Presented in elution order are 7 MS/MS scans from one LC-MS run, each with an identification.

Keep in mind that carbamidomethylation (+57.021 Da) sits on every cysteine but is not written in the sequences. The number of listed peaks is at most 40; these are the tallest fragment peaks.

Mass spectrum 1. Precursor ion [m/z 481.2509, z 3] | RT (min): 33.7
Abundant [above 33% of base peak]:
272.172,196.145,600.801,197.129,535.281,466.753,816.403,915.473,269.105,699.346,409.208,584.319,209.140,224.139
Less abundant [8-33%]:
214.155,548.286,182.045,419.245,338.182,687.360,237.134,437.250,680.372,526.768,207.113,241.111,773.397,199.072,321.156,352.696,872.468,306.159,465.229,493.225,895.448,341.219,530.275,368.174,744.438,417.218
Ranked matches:
* QLMHVERELMR (0.99)
Mods: none
Fragment annotation: a2 (214.155); b2-H2O (224.139); y2 (306.159); y5^2+ (352.696); MHV internal (368.174); y6^2+ (417.218); y3 (419.245); y7^2+ (466.753); b4-NH3 (493.225); y8-NH3^2+ (526.768); y4-H2O (530.275); y8^2+ (535.281); y4 (548.286); y9^2+ (600.801); y5-NH3 (687.360); y6-NH3 (816.403); y7-NH3 (915.473)

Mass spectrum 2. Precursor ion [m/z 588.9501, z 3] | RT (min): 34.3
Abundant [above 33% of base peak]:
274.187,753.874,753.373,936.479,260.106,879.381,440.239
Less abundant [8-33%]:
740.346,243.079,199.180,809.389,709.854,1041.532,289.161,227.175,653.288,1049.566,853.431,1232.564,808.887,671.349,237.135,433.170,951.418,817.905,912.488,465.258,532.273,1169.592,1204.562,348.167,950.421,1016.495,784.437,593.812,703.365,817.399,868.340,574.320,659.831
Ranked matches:
* MQSTMQEQLREEVR (0.99)
Mods: none
Fragment annotation: b2-NH3 (243.079); b2 (260.106); y2 (274.187); y7^2+ (465.258); y4 (532.273); y9^2+ (593.812); y5-NH3 (671.349); y11^2+ (709.854); y12^2+ (753.373); y12^2+ isotope (753.874); y6-NH3 (784.437); y13-NH3^2+ (808.887); y13-NH3^2+ isotope (809.389); y13^2+ (817.399); y13^2+ isotope (817.905); y7-NH3 (912.488); y8-NH3 (1041.532); y9-NH3 (1169.592)

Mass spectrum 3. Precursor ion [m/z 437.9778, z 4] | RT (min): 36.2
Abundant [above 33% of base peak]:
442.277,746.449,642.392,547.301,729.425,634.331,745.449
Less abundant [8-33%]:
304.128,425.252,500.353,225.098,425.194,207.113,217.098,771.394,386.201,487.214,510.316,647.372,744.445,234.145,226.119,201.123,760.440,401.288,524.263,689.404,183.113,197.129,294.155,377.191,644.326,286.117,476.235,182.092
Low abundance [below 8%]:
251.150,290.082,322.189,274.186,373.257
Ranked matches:
* LSAATDLSEVDHHVVR (0.90)
Mods: none
Fragment annotation: b2-H2O (183.113); b2 (201.123); y2 (274.186); y3 (373.257); y4 (510.316); y11-H2O^2+ (644.326); y5 (647.372)

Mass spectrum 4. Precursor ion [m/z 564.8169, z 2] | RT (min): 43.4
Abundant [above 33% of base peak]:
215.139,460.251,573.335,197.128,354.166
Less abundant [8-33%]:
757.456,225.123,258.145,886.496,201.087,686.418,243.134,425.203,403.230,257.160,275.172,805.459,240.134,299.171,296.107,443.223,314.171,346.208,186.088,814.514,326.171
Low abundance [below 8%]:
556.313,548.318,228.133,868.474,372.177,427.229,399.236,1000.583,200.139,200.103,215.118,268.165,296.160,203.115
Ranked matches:
* EIEALLGGAQK (0.99)
Mods: none
Fragment annotation: GGA internal (186.088); AQ internal (200.103); EA internal (201.087); a2 (215.139); b2-H2O (225.123); LGG internal (228.133); b2 (243.134); y2-H2O (257.160); y2-NH3 (258.145); y2 (275.172); IEA-H2O internal (296.160); LGGA internal (299.171); IEA internal (314.171); y3 (346.208); b3-H2O (354.166); b3 (372.177); y4 (403.230); b4-H2O (425.203); y5-NH3 (443.223); y5 (460.251); y6 (573.335); y7 (686.418); y8 (757.456); y9 (886.496)

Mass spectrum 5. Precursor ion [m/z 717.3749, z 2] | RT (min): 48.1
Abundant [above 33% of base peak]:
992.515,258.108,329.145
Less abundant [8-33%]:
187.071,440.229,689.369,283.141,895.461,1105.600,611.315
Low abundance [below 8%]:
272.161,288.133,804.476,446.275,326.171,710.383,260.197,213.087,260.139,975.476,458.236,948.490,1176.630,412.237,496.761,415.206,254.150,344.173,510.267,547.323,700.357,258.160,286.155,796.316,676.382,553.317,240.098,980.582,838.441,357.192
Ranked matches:
* DAAALPGQVTSFTR (0.99)
Mods: none
Fragment annotation: b2 (187.071); b3-H2O (240.098); b3 (258.108); PGQ internal (283.141); b4 (329.145); y9^2+ (496.761); y4 (510.267); y5 (611.315); y6 (710.383); y7 (838.441); y8 (895.461); y9 (992.515); y10 (1105.600); y11 (1176.630)

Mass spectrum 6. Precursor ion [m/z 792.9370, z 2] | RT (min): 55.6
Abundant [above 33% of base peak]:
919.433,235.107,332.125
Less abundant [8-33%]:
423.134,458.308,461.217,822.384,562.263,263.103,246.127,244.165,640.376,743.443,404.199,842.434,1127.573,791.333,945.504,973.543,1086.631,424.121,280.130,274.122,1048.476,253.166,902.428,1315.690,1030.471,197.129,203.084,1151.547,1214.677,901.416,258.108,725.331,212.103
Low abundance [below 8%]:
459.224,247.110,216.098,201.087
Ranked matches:
* LRGVVDSDGLDGLLR (0.90)
Mods: none
Fragment annotation: b2-NH3 (253.166); y4 (458.308); b6 (640.376); y7 (743.443); b8 (842.434); y9 (945.504); b11 (1127.573); y13 (1315.690)

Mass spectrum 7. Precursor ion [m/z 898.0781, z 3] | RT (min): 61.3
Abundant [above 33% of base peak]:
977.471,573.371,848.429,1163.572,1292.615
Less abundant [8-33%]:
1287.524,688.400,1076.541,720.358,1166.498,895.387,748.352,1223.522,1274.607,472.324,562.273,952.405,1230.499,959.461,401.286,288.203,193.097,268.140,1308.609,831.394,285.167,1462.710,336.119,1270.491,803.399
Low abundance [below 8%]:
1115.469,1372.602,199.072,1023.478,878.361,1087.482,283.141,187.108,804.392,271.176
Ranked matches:
* QRYNWM(ox)GYDGIESVECDTALLR (0.98)
Mods: oxidation on M6
Fragment annotation: SV internal (187.108); b2-NH3 (268.140); y2-NH3 (271.176); b2 (285.167); y2 (288.203); GYD internal (336.119); y3 (401.286); y4 (472.324); b4 (562.273); y5 (573.371); y6 (688.400); a5 (720.358); b5 (748.352); b6-CH4SO (831.394); y7 (848.429); b6-NH3 (878.361); b6 (895.387); b7 (952.405); y8-H2O (959.461); y8 (977.471); y9 (1076.541); a8 (1087.482); b8 (1115.469); y10 (1163.572); b9-CH4SO (1166.498); b10-CH4SO (1223.522); b9 (1230.499); b10-NH3 (1270.491); y11-H2O (1274.607); b10 (1287.524); y11 (1292.615); y13 (1462.710)

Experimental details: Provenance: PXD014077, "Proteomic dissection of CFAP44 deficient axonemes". This sample is of Leishmania mexicana MHOM/GT/2001/U1103 origin. Promastigotes extracted with 1% octylglucoside, then 1M NaCl; flagellar skeletons purified by sucrose gradient centrifugation; FASP tryptic digestion; LC-MS/MS on Q Exactive; label-free quantitation (SINQ). Conditions of this sample: strain: MHOM/GT/2001/U1103 Cas9 T7; material: flagellar skeletons (axonemes) of promastigotes; genotype: parental (Cas9 T7); extract: detergent- and salt-insoluble flagellar skeleton fraction. Digestion of the proteins employed trypsin. Tandem mass spectra were obtained on Q Exactive by means of HCD fragmentation.